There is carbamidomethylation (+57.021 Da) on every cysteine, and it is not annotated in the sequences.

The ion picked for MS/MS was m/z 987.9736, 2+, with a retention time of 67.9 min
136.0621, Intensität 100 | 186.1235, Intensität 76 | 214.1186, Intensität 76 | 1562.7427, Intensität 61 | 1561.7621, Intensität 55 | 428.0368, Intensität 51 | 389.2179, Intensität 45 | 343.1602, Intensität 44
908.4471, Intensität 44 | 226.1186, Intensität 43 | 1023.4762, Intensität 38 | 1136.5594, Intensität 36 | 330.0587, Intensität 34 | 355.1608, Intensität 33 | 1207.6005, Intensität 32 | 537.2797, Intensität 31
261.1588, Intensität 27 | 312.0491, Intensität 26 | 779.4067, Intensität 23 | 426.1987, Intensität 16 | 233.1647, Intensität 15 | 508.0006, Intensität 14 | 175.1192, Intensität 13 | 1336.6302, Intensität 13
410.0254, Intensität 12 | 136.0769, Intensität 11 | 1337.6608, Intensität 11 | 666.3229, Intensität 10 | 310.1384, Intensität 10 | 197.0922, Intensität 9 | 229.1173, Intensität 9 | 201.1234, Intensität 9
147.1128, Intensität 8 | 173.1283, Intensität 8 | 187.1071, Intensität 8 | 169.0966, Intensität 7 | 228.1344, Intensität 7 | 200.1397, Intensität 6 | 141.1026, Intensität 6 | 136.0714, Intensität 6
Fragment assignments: 186.1235 is a2, 214.1186 is b2, 1561.7621 is y13, 343.1602 is b3, 908.4471 is y7, 226.1186 is internal PQ, 1023.4762 is y8, 1136.5594 is y9, 355.1608 is internal PQE, 1207.6005 is y10, 537.2797 is y4, 779.4067 is y6, 426.1987 is internal EAPQ, 175.1192 is y1, 1336.6302 is y11, 666.3229 is y5, 197.0922 is b2-NH3, 229.1173 is internal VE, 201.1234 is internal VE-CO, 169.0966 is internal AP, 141.1026 is internal AP-CO
Sequence: NVEAPQEAIDELETNFR (near certain, 99%)
Modified residues: none; Calculated mass: 1973.9330 Da; Matched intensity: 58%; Bond coverage: 12 of 16; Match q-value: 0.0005; Protein: Small ribosomal subunit protein bS6 (rpsF, A6THB1); Taxon: Klebsiella pneumoniae; Neutral mass: 1973.933 Da; Stretches of unproven order: N1-V2, P5-Q6, T14-F16

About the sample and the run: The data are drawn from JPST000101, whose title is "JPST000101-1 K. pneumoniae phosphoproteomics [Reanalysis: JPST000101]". The specimen is from Klebsiella pneumoniae. Sample conditions: extract: phosphopeptide enrichment. Protein digestion was performed with trypsin. Instrument for these spectra: TripleTOF 5600.